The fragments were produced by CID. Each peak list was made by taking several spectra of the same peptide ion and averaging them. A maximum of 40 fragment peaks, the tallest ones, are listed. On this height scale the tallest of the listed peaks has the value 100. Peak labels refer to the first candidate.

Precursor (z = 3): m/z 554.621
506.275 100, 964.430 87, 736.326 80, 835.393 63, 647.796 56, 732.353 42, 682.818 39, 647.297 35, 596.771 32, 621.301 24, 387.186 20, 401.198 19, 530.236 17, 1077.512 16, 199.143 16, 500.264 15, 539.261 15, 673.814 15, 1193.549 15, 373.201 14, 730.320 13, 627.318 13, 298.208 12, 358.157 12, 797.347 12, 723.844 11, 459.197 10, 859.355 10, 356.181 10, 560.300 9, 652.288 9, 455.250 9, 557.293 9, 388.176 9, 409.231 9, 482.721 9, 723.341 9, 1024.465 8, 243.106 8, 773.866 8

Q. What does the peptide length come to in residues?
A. Its length is 15 residues.

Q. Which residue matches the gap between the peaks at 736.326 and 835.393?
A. A residue mass of 99.068, that of valine (V), matches the observed gap of 99.067.

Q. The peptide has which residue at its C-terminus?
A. That is arginine (R).

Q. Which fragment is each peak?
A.
409.231: y3 +HPR
506.275: y4 +P
621.301: y5 +D
736.326: y6 +D
835.393: y7 +V
964.430: y8 +E
482.721: y8++
1077.512: y9 +I
539.261: y9++
596.771: y10++ +D
647.297: y11++ +T
682.818: y12++ +A
732.353: y13++ +V
199.143: b2 +VV
298.208: b3 +V
673.814: y12-H2O++
723.341: y13-H2O++
723.844: y13-NH3++
358.157: internal DIE
387.186: internal VATD
401.198: internal ATDI
459.197: internal TDIE

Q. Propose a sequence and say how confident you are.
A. VVVATDIEVDDPHPR
Confidence: 99%
Not ruled out: -